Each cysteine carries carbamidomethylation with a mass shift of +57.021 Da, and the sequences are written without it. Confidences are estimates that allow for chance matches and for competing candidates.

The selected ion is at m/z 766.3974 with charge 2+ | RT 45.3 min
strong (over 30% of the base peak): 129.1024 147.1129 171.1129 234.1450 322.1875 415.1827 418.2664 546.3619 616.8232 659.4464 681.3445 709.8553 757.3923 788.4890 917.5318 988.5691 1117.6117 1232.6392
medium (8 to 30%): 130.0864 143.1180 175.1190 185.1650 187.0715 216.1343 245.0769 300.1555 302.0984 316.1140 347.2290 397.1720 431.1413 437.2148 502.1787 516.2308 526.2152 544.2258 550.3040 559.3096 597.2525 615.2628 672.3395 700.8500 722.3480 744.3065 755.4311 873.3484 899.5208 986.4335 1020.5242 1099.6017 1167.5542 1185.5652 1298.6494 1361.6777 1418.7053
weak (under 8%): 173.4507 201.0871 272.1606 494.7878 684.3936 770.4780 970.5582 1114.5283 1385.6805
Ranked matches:
#1 LGEDEAEELKALSK 0.99
Mods: none | Elemental formula: C65H110N16O26 | Precursor mass error: +1.7 ppm | Share of listed intensity explained: 88% | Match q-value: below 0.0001 | Protein match: Phosphate acetyltransferase (pta, A0AA86DY27) | Organism: Sulfurospirillum multivorans | Measured neutral mass: 1530.780 Da
Fragment assignments: 129.1024 = y1-H2O | 130.0864 = y1-NH3 | 143.1180 = a2 | 147.1129 = y1 | 171.1129 = b2 | 187.0715 = int. GE | 201.0871 = int. EA | 216.1343 = y2-H2O | 234.1450 = y2 | 245.0769 = int. ED | 272.1606 = a3 | 300.1555 = b3 | 302.0984 = int. GED | 316.1140 = int. DEA | 347.2290 = y3 | 397.1720 = b4-H2O | 415.1827 = b4 | 418.2664 = y4 | 431.1413 = int. GEDE | 494.7878 = y9²⁺ | 516.2308 = a5 | 526.2152 = b5-H2O | 544.2258 = b5 | 546.3619 = y5 | 550.3040 = y10-H2O²⁺ | 559.3096 = y10²⁺ | 597.2525 = b6-H2O | 615.2628 = b6 | 616.8232 = y11²⁺ | 659.4464 = y6 | 672.3395 = y12-H2O²⁺ | 681.3445 = y12²⁺ | 700.8500 = y13-H2O²⁺ | 709.8553 = y13²⁺ | 744.3065 = b7 | 757.3923 = precursor-H2O²⁺ | 770.4780 = y7-H2O | 788.4890 = y7 | 873.3484 = b8 | 899.5208 = y8-H2O | 917.5318 = y8 | 970.5582 = y9-H2O | 986.4335 = b9 | 988.5691 = y9 | 1099.6017 = y10-H2O | 1114.5283 = b10 | 1117.6117 = y10 | 1167.5542 = b11-H2O | 1185.5652 = b11 | 1232.6392 = y11 | 1298.6494 = b12 | 1361.6777 = y12 | 1385.6805 = b13 | 1418.7053 = y13

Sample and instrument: Species in the dataset: Sulfurospirillum multivorans and Sulfurospirillum cavolei NBRC 109482. The sample: material: cells; extract: crude extract, short SDS gel cleanup. enzyme=trypsin. Fragment spectra were generated by HCD and measured on Orbitrap Fusion.